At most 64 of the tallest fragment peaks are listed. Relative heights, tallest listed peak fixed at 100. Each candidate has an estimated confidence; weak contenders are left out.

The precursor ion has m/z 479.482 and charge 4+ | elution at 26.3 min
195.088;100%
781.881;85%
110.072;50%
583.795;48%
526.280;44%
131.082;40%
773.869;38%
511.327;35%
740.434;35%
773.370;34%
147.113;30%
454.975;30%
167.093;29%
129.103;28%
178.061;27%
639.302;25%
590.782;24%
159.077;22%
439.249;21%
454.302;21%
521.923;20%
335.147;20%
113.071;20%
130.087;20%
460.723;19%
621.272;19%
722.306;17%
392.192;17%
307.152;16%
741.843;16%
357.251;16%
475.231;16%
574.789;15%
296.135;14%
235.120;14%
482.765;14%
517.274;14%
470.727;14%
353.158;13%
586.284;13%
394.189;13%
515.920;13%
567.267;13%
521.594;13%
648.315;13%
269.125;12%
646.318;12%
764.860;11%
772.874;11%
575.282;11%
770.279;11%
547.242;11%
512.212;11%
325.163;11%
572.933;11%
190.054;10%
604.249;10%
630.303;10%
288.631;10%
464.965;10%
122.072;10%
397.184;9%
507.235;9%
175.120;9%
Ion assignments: 110.072 is imm H; 129.103 is y1-H2O; 130.087 is y1-NH3; 131.082 is a2; 147.113 is y1; 159.077 is b2; 167.093 is int GH-CO; 195.088 is int GH; 235.120 is int HP; 269.125 is int PGN; 296.135 is int TGH; 325.163 is a4; 335.147 is b4-H2O; 353.158 is b4; 357.251 is y3; 397.184 is int PGNQ; 439.249 is y8²⁺; 454.302 is y4; 475.231 is precursor-NH3⁴⁺; 482.765 is y9²⁺; 507.235 is b6; 511.327 is y5; 512.212 is int PGNQD; 517.274 is y10-H2O²⁺; 521.594 is y15³⁺; 526.280 is y10²⁺; 574.789 is y11-H2O²⁺; 575.282 is y11-NH3²⁺; 583.795 is y11²⁺; 586.284 is y17³⁺; 604.249 is b7-NH3; 621.272 is b7; 722.306 is b15-H2O²⁺; 740.434 is y7; 772.874 is y15-H2O²⁺; 773.370 is y15-NH3²⁺; 773.869 is y15-NH3²⁺ iso1; 781.881 is y15²⁺
Ranked matches:
- GTGHPGNQDSSHTQGPPLK	0.99
Monoisotopic mass: 1913.8980 Da; Intensity explained: 71%; Cleavages seen: 13 of 18; Protein's organism: Homo sapiens; Stretches of unproven order: G1-T2, G3-H4, P5-G6, T13-Q14, P17-L18

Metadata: Derived from Homo sapiens. Fragmentation was done with HCD.